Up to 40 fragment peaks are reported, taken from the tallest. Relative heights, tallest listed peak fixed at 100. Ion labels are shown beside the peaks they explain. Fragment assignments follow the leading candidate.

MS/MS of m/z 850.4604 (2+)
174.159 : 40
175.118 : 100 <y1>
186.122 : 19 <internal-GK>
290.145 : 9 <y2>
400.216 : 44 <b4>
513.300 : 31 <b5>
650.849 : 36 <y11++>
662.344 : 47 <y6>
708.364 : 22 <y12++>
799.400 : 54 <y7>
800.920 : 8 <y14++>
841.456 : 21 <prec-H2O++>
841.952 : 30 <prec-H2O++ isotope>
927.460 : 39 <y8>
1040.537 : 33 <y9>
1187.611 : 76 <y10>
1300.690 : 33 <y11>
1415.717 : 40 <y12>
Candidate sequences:
* VGKDLFIQHGLTTN[+0.9840]R: very high, 99%
Modified residues: deamidation on N14
Theoretical neutral mass: 1698.9053 Da
Precursor error: +0.5 ppm
Backbone bonds with an ion: 10 of 14
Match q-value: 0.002
Residues whose order the peaks leave open: G2-K3, G10-T13

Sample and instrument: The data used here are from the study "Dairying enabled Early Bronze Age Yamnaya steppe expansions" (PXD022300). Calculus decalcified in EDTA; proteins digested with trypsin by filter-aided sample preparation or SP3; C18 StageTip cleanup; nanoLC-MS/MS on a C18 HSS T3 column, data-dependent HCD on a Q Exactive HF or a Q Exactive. The protease here was trypsin. Instrument: Q Exactive HF.